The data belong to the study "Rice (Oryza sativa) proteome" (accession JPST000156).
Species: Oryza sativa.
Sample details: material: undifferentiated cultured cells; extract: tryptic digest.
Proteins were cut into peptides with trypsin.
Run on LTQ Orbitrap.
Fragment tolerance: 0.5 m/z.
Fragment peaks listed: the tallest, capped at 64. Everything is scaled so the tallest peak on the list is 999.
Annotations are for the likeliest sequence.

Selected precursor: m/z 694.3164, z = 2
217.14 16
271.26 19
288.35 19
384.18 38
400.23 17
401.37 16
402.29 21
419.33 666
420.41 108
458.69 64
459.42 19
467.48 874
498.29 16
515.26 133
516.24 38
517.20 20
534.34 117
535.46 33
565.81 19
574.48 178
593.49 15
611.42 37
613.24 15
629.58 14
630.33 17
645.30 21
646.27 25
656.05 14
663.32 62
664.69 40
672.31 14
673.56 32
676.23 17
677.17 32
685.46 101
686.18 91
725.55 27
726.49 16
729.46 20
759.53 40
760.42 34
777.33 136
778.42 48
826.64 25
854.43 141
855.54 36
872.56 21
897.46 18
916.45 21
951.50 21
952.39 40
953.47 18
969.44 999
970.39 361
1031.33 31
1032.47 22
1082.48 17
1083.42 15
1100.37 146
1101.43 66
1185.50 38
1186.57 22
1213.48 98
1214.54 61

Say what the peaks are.
419.33 is y3; 534.34 is y4; 663.32 is y5; 777.33 is y6; 467.48 is y7^2; 574.48 is y9^2; 611.42 is b5; 854.43 is b7; 969.44 is b8; 1100.37 is b9; 1213.48 is b10; 402.29 is y3-NH3; 645.30 is y5-H2O; 646.27 is y5-NH3; 916.45 is y7-NH3; 951.50 is b8-H2O; 952.39 is b8-NH3; 1082.48 is b9-H2O; 1185.50 is a10; 685.46 is prec-H2O^2; 686.18 is prec-NH3^2; 420.41 is y3 iso1; 535.46 is y4 iso1; 778.42 is y6 iso1; 855.54 is b7 iso1; 953.47 is b8-NH3 iso1; 970.39 is b8 iso1; 1101.43 is b9 iso1; 1214.54 is b10 iso1

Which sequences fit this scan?
[Gln->pyro-Glu]-QEVDRNEDMIR (confidence 0.99)

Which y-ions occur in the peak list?
y3, y4, y5, y6, y7 and y9.

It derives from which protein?
Cullin-associated NEDD8-dissociated protein 1 (Os02g0167700, B9F386), residues 1164 to 1174.

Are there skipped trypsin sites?
missed=1; after R5.